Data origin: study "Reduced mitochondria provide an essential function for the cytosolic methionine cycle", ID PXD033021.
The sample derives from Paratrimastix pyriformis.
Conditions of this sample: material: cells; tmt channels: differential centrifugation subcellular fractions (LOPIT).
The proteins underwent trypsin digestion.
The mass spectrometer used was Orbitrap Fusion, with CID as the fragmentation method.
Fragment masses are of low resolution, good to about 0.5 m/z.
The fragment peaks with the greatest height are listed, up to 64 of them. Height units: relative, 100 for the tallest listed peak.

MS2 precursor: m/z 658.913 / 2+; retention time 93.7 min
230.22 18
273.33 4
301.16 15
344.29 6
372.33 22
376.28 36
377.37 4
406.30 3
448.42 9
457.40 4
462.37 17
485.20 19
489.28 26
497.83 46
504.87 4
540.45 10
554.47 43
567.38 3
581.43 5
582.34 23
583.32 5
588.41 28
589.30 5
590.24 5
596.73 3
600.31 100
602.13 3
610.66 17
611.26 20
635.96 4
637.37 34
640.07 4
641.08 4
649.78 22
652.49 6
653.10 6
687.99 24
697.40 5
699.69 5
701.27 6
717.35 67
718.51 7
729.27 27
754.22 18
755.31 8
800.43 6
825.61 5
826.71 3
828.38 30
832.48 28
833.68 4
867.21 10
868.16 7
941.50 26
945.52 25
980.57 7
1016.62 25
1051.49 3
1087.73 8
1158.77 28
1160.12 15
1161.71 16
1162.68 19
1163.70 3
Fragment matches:
301.16 → b1
344.29 → a2
372.33 → b2
376.28 → y1
377.37 → y1 isotope
457.40 → a3
485.20 → b3
489.28 → y2
582.34 → b4-18
588.41 → y3
589.30 → y3 isotope
600.31 → b4
649.78 → parent-18^2
717.35 → y4
718.51 → y4 isotope
729.27 → b5
800.43 → a6
828.38 → b6
832.48 → y5
833.68 → y5 isotope
941.50 → b7
945.52 → y6
1016.62 → y7
First choice: [TMT6plex]-AALDEVIK[TMT6plex] [near certain, 99%]
Modifications: a TMT 6/10/11-plex tag on the N-terminus and a TMT 6/10/11-plex tag on K8
Chemical formula: C54[13C]8H107N11[15N]2O17
Theoretical neutral mass: 1315.8117 Da
Intensity explained: 54%
Bonds covered: 7 of 7
Neutral mass: 1315.811 Da
Specificity: one end was not made by the enzyme